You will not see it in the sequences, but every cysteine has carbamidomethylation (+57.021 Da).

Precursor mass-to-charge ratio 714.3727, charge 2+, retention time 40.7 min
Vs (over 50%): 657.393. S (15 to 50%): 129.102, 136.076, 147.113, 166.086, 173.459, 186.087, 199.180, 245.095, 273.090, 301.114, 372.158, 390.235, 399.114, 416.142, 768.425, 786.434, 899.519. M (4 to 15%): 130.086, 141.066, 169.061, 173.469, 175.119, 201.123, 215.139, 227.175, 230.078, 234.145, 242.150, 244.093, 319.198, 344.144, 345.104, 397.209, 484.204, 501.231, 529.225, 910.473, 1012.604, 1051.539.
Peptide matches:
1. ANDDLLEPGLAATK 99%
Modifications: none | Molecular formula: C61H102N16O23 | Theoretical neutral mass: 1426.7304 Da | Error: +0.3 ppm | Explained intensity: 65% | Bond coverage: 9 of 13 | Neutral mass: 1426.731 Da
Fragment ions: 129.102 y1-H2O | 130.086 y1-NH3 | 147.113 y1 | 169.061 b2-NH3 | 186.087 b2 | 199.180 internal-LL-CO | 227.175 internal-LL | 230.078 internal-ND | 242.150 internal-GLA | 301.114 b3 | 319.198 y3 | 344.144 internal-DDL | 345.104 internal-NDD | 390.235 y4 | 397.209 internal-LEPG | 399.114 b4-NH3 | 416.142 b4 | 501.231 a5 | 529.225 b5 | 657.393 y7 | 768.425 y8-H2O | 786.434 y8 | 899.519 y9 | 1012.604 y10

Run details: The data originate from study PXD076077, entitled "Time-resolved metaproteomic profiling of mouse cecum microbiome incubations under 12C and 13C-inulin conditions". The enzyme used for digestion was trypsin. The instrument was Orbitrap Fusion, and the fragmentation method was HCD.